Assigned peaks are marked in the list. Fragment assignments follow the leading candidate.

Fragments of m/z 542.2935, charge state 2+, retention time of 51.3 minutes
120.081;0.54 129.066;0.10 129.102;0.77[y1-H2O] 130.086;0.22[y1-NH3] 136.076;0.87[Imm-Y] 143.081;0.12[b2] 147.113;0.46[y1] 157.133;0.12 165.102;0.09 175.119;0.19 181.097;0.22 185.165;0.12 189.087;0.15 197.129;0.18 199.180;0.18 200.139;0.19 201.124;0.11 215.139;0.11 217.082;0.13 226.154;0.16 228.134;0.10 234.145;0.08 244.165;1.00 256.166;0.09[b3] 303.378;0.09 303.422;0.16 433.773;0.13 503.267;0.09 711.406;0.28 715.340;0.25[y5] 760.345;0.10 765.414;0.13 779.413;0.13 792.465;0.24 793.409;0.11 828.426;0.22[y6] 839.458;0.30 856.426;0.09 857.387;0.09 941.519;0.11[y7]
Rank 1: AALLNQYYK
Assignment confidence: very high, 99%
Also possible: n/a
Modified residues: none
Elemental formula: C51H78N12O14
Theoretical neutral mass: 1082.5760 Da
Explained intensity: 35%
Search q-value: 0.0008
Protein match: Bifunctional glutamate/proline--tRNA ligase (EPRS, A0A2B4RQE5)
Residues: 217-225
Neutral mass: 1082.572 Da

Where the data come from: The sample material stems from Stylophora pistillata. Sample details: material: whole body tissue; treatment: seawater pCO2 ~480 ppm (control); time: 62 days; medium: seawater at 28 C; method: Q Exactive HF, label-free. Protease for the digest: trypsin. Dissociation method: HCD.